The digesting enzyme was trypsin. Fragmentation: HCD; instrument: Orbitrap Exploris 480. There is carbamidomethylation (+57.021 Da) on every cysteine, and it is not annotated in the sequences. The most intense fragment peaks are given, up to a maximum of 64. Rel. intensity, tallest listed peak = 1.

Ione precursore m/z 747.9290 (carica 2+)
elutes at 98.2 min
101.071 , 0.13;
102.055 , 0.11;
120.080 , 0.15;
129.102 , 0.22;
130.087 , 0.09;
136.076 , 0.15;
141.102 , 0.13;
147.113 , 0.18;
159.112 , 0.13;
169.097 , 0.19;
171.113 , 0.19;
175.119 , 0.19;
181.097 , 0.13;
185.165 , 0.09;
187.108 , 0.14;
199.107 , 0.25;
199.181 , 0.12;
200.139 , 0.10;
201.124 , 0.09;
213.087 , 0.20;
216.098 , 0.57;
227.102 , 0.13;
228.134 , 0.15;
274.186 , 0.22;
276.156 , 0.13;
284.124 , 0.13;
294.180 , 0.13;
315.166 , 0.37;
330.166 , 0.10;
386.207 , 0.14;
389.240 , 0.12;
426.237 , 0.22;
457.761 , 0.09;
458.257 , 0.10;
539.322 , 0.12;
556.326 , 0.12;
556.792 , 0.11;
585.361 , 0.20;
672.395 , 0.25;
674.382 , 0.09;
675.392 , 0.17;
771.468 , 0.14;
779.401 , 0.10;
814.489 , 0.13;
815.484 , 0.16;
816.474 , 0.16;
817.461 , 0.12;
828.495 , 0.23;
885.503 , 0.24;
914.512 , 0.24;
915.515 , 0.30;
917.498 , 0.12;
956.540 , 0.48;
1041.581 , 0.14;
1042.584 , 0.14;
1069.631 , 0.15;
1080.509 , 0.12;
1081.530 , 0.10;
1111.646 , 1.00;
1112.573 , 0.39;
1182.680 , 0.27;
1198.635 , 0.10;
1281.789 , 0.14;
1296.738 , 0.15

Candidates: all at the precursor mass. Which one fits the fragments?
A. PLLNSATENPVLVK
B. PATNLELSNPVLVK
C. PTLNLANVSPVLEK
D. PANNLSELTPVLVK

C; PTLNLANVSPVLEK. Matching the b and y ions to the spectrum gives 1 for A, 2 for B, 13 for C and 2 for D.

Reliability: very strong, 99%
Peak annotations: 147.113 (y(1)), 276.156 (y(2)), 389.240 (y(3)), 585.361 (y(5)), 672.395 (y(6)), 771.468 (y(7)), 885.503 (y(8)), 956.540 (y(9)), 1069.631 (y(10)), 1296.738 (y(12)), 199.107 (b(2)), 426.237 (b(4)), 539.322 (b(5)), 129.102 (y(1)-H2O), 130.087 (y(1)-NH3), 181.097 (b(2)-H2O), 294.180 (b(3)-H2O), 171.113 (a(2)), 102.055 (imm E)